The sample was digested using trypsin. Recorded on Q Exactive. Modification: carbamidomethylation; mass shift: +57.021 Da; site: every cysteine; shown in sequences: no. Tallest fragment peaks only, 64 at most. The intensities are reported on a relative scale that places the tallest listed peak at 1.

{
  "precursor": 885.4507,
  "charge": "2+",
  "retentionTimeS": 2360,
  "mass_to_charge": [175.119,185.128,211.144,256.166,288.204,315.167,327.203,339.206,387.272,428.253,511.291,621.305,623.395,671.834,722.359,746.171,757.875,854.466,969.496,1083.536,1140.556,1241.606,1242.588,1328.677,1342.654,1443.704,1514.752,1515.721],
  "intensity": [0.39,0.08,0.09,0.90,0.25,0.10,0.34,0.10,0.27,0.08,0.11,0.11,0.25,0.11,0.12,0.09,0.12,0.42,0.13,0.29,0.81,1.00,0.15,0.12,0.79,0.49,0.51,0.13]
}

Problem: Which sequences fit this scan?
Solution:
#1 AAIATTTGNDACHVVLR (0.99)

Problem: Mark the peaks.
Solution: 175.119 y1, 288.204 y2, 387.272 y3, 623.395 y5, 854.466 y7, 969.496 y8, 1083.536 y9, 1140.556 y10, 1241.606 y11, 621.305 y11++, 1342.654 y12, 671.834 y12++, 1443.704 y13, 722.359 y13++, 1514.752 y14, 757.875 y14++, 256.166 b3, 327.203 b4, 428.253 b5, 511.291 b6-H2O, 185.128 internal-AI

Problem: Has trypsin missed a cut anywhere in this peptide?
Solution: There are none.

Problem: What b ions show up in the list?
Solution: b3, b4 and b5.